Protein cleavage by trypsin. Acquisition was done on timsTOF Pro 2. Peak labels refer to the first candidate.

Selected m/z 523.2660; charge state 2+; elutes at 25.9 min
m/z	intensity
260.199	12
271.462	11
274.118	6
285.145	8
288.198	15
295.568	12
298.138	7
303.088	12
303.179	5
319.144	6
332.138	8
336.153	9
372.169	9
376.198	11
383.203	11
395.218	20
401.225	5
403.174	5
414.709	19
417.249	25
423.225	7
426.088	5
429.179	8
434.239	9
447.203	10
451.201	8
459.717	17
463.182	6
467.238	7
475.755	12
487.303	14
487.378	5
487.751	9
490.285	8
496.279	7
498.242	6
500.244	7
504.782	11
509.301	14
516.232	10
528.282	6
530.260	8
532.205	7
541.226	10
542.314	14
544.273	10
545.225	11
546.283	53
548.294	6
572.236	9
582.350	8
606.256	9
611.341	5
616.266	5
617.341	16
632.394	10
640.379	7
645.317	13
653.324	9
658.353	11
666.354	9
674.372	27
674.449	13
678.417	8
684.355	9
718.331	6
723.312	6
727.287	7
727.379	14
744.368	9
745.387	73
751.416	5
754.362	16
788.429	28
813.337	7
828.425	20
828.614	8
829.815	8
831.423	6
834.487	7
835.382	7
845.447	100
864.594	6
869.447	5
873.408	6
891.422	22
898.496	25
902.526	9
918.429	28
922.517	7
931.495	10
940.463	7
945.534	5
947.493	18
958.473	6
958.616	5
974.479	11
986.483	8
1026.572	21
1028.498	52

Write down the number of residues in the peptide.
Residues: 9.

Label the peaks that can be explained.
y2: 288.20
y3: 417.25
y4: 546.28
y5: 674.37
y6: 788.43
y7: 845.45
y7++: 423.23
y8: 974.48
y8++: 487.75
b5: 500.24
y4-H2O: 528.28
y7-NH3: 828.43
y7-NH3++: 414.71

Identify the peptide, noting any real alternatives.
1. AEGNKEELR, probability 99%

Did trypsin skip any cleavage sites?
1; cleavage was missed after K5.

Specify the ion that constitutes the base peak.
m/z 845.447: y7, the last 7 residues (GNKEELR), charge 1+.

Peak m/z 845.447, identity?
At m/z 845.447: y7, corresponding to the last 7 residues (GNKEELR), charge 1+.